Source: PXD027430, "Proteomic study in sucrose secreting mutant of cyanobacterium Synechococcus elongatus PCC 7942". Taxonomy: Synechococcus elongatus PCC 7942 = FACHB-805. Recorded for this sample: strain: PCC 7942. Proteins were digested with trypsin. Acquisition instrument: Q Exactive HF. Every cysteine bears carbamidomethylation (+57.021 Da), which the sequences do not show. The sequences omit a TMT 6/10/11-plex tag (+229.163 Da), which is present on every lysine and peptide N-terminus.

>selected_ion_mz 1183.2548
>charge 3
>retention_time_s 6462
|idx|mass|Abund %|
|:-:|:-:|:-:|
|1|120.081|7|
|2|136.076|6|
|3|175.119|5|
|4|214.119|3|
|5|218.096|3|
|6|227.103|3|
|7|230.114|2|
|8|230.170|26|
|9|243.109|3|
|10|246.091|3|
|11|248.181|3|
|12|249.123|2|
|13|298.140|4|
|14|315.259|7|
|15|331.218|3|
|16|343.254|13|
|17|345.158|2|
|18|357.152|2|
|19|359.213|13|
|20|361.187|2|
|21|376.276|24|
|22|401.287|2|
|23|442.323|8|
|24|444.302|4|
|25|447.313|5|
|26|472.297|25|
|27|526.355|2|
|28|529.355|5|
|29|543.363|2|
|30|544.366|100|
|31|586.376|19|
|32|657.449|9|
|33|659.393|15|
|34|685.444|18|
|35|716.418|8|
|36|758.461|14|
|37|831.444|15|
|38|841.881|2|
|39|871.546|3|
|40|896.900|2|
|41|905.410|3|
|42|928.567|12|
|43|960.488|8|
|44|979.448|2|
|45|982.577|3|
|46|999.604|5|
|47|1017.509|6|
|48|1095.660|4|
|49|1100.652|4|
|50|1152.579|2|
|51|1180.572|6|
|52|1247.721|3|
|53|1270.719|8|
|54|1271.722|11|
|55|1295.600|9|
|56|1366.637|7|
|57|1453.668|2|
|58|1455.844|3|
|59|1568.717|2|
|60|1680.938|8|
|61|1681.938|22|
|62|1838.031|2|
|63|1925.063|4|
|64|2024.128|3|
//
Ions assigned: immonium F (120.081) | immonium Y (136.076) | int VN (214.119) | int NM-28 (218.096) | int TAG (230.114) | cleaved tag (230.170) | int NQ (243.109) | int NM (246.091) | int FT (249.123) | a1 (331.218) | int VNM (345.158) | int NNQ (357.152) | b1 (359.213) | int FVN (361.187) | y1 (376.276) | a2 (444.302) | y2 (447.313) | b2 (472.297) | y3-18 (526.355) | y3 (544.366) | y4 (659.393) | b4 (716.418) | y5 (758.461) | b5 (831.444) | y6 (871.546) | y7 (928.567) | b6 (960.488) | y8-17 (982.577) | y8 (999.604) | b7 (1017.509) | y9 (1100.652) | a8 (1152.579) | b8 (1180.572) | y10 (1247.721) | b9 (1295.600) | b10 (1366.637) | b11 (1453.668)
Peptide: ELPFDEGYDASNNQFVNMFTAGIVDPAK (confidence 99%)
Modified residues: only the fixed ones
Calculated monoisotopic mass: 3546.7383 Da
Intensity explained: 67%
Bond coverage: 20 of 27
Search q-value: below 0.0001
Protein's organism: Synechococcus elongatus
Neutral mass: 3546.743 Da
Likely also present: IVSGVPEAIPVVGSAMVELLR [z=2] - y1 (175.119) | y3 (401.287) | b2 (442.323) | b3 (529.355) | b4 (586.376) | b5 (685.444) | b9 (1095.660) | y12 (1270.719) | y16 (1680.938)